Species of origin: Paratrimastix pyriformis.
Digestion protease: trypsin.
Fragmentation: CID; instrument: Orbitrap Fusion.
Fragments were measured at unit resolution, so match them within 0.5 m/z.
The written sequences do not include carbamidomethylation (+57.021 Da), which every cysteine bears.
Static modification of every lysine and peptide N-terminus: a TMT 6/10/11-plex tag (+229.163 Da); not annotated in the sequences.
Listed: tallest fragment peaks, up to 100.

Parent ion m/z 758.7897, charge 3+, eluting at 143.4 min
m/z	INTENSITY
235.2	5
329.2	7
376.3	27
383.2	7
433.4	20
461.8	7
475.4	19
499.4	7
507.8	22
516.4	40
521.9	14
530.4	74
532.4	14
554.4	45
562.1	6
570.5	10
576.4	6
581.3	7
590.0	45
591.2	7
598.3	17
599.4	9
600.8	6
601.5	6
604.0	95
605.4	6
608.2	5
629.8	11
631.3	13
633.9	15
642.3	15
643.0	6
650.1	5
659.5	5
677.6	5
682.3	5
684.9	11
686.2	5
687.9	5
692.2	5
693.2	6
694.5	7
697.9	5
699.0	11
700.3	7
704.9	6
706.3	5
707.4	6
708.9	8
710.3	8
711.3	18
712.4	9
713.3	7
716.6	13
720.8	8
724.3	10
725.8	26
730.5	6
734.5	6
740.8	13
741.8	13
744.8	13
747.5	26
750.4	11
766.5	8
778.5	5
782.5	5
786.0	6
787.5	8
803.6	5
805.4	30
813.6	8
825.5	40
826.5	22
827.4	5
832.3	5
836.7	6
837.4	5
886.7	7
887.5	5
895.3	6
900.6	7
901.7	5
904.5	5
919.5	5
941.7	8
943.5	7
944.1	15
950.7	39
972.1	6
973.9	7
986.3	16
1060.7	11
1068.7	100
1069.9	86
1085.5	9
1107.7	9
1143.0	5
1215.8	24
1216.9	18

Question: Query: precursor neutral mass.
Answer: (m/z − 1.00728) × 3 = 2273.347 Da.

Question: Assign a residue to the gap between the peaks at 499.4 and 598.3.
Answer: For a gap of 98.9, the match is valine (V), with residue mass 99.1.

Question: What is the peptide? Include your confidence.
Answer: VVAVINPHFPALGELVLTR (99%)

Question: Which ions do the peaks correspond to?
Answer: 329.2 is b1+, 499.4 is b3+, 530.4 is b8++, 598.3 is b4+, 599.4 is b4+ isotope, 604.0 is b9++, 687.9 is b11++, 716.6 is y13-H2O++, 725.8 is y13++, 730.5 is y6+, 744.8 is b12++, 782.5 is y14++, 787.5 is y7+, 825.5 is b6+, 826.5 is b6+ isotope, 837.4 is b14++, 900.6 is y8+, 901.7 is y8+ isotope, 904.5 is b7-H2O+, 943.5 is b16++, 1068.7 is y10+, 1069.9 is y10+ isotope, 1215.8 is y11+, 1216.9 is y11+ isotope